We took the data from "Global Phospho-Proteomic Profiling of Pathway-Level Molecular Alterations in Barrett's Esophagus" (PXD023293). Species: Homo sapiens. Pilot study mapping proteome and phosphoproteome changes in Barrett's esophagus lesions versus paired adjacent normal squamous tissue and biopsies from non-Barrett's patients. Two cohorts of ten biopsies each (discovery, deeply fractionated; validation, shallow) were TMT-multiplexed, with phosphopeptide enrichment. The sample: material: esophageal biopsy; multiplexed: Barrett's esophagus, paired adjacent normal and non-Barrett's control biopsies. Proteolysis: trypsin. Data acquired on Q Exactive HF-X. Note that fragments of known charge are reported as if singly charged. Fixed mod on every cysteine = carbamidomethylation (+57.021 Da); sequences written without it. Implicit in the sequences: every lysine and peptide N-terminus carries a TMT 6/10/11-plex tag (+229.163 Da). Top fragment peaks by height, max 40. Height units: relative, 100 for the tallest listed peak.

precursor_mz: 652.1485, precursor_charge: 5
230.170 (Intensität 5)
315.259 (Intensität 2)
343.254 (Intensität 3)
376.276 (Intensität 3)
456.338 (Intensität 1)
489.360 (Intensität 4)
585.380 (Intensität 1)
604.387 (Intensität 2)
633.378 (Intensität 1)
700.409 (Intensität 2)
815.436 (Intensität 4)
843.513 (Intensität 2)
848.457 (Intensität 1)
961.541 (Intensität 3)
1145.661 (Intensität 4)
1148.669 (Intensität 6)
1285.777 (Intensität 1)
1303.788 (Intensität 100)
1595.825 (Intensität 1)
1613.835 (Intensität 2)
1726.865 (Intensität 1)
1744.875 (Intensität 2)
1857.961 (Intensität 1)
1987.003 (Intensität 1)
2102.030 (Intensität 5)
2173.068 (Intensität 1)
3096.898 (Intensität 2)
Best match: TPEEMKHSQSMIEDAQLPLEQK (0.90)
Mods: only the fixed ones | Calculated monoisotopic mass: 3255.7088 Da | Mass error: -0.8 ppm | Explained intensity: 17% | Backbone bonds with an ion: 9 of 21 | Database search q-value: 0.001 | Observed mass: 3255.706 Da | Order not fixed by the main ion series: T1-S10, Q16-L17, P18-L19, E20-Q21
Annotation: 230.170 [whole tag], 376.276 [y1+], 633.378 [y3+], 843.513 [y5+], 1595.825 [b10-H2O+], 1613.835 [b10+], 1726.865 [b11-H2O+], 1744.875 [b11+], 1857.961 [b12+], 1987.003 [b13+], 2102.030 [b14+], 2173.068 [b15+]